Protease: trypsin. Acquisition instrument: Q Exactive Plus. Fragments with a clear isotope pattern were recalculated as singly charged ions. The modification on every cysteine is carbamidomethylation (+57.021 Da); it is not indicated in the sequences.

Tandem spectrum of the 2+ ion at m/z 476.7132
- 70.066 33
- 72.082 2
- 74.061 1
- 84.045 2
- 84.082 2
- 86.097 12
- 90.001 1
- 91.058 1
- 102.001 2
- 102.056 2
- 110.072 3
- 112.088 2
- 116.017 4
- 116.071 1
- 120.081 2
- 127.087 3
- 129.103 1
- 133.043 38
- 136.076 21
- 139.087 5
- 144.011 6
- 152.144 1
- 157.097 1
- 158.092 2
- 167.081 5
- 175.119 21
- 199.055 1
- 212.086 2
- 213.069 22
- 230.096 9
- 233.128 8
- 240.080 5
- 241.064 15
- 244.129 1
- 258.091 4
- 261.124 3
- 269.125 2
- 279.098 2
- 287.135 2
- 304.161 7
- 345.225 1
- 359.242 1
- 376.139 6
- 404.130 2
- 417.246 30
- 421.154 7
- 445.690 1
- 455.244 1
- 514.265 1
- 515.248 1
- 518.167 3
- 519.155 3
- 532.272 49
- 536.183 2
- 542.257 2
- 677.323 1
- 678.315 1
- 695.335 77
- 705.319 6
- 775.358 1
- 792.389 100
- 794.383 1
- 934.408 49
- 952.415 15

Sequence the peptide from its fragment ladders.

Precursor m/z 476.7132 at 2+ works out to 951.412 Da neutral mass.

The y ladder begins at 19.018 (water plus a proton) and is read from the C-terminus:
y1 175.119: +156.101 = R
y2 304.161: +129.042 = E
y3 417.246: +113.085 = L/I
y4 532.272: +115.026 = D
y5 695.335: +163.063 = Y
y6 792.389: +97.054 = P
Step from the final y ion to the whole peptide (MH+): 160.03 = C(+57.02)

b-ion series, N-terminus onward, starting at 1.007 (a proton):
b2 258.091: +257.084 = a gap (could be C(+57.02) + P, or E + Q, in either order)
b3 421.154: +163.063 = Y
b4 536.183: +115.029 = D
Taking water and the last b ion from MH+ leaves 398.23 = an unresolved gap

The peptide comes out as CPYDLER, calculated mass 951.412 Da. The masses do not tell L from I, so that choice is not read from the ladders.

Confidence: high, 99%
Fragment ions: 70.07 [imm(P)], 84.05 [imm(E-H2O)], 86.10 [imm(L/I)], 102.06 [imm(E)], 112.09 [imm(R-NH3)], 133.04 [a1], 136.08 [imm(Y)], 158.09 [y1-NH3], 175.12 [y1], 230.10 [a2], 233.13 [internal PY-CO], 240.08 [b2-H2O], 258.09 [b2], 261.12 [internal PY], 279.10 [internal YD], 287.14 [y2-NH3], 304.16 [y2], 417.25 [y3], 421.15 [b3], 514.27 [y4-H2O], 515.25 [y4-NH3], 518.17 [b4-H2O], 532.27 [y4], 536.18 [b4], 677.32 [y5-H2O], 678.32 [y5-NH3], 695.34 [y5], 775.36 [y6-NH3], 792.39 [y6], 952.42 [prec]